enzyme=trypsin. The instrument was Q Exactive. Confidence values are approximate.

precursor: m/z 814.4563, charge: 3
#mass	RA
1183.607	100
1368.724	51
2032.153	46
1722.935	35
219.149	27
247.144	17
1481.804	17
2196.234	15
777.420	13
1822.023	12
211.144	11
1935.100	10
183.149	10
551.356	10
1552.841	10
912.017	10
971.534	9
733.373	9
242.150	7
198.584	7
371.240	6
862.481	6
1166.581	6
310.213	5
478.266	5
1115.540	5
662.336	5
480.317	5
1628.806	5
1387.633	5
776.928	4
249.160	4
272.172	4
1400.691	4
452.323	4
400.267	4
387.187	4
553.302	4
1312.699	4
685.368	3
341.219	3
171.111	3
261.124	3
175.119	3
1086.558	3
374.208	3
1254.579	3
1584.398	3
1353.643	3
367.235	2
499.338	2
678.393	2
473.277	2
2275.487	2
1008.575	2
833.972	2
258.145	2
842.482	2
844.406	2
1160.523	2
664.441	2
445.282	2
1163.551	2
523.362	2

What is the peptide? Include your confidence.
FVYPLVGLAIGKPDENTQVKPR (0.99)

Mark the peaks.
175.119 = y1 | 183.149 = internal PL-CO | 211.144 = internal PL | 219.149 = a2 | 242.150 = internal GLA | 247.144 = b2 | 261.124 = internal YP | 272.172 = y2 | 310.213 = internal PLV | 341.219 = internal VGLA | 367.235 = internal PLVG | 374.208 = internal YPL | 400.267 = y3 | 473.277 = internal VYPL | 480.317 = internal PLVGL | 499.338 = y4 | 551.356 = internal PLVGLA | 776.928 = y14++ | 842.482 = y7 | 971.534 = y8 | 1086.558 = y9 | 1166.581 = y10-NH3 | 1183.607 = y10 | 1368.724 = y12 | 1481.804 = y13 | 1552.841 = y14 | 1722.935 = y16 | 1822.023 = y17 | 1935.100 = y18 | 2032.153 = y19

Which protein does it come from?
NADPH-dependent oxidoreductase (FUT82_01055, A0AAF1DBH7, Treponema phagedenis), residues 157 to 178 (not unique: other genes encoding it, 1).

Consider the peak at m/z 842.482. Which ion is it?
m/z: 842.482 | Ion: y7 | Description: the last 7 residues (NTQVKPR), charge 1+

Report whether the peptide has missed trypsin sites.
None.